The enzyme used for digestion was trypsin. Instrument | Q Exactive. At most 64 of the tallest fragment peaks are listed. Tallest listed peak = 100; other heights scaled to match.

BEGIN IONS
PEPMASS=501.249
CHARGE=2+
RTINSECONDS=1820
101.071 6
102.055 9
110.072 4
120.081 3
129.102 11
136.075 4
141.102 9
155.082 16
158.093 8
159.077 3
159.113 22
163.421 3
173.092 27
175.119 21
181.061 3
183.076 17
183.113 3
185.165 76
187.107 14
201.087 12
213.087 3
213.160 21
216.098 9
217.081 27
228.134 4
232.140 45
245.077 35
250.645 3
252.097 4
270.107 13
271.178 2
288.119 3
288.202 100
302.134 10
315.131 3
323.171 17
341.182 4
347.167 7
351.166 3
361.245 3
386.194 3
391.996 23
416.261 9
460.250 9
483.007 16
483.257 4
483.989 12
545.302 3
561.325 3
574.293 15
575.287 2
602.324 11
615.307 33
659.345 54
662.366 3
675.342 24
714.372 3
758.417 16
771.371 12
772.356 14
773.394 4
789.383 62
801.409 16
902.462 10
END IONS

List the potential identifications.
EASVDPDLR (confidence 0.99)

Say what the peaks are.
288.202 [y2]; 615.307 [y5]; 173.092 [a2]; 175.119 [y1]; 183.076 [b2-H2O]; 801.409 [y7]; 270.107 [b3-H2O]; 201.087 [b2]; 302.134 [int SVD]; 102.055 [a1]; 158.093 [y1-NH3]; 483.257 [y4-NH3]; 250.645 [y4^2]; 288.119 [b3]; 714.372 [y6]; 271.178 [y2-NH3]

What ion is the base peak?
Ion y2 is the peak at m/z 288.202: the last 2 residues (LR), charge 1+.

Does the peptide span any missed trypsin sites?
None.

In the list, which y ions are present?
y1, y2, y4, y5, y6 and y7.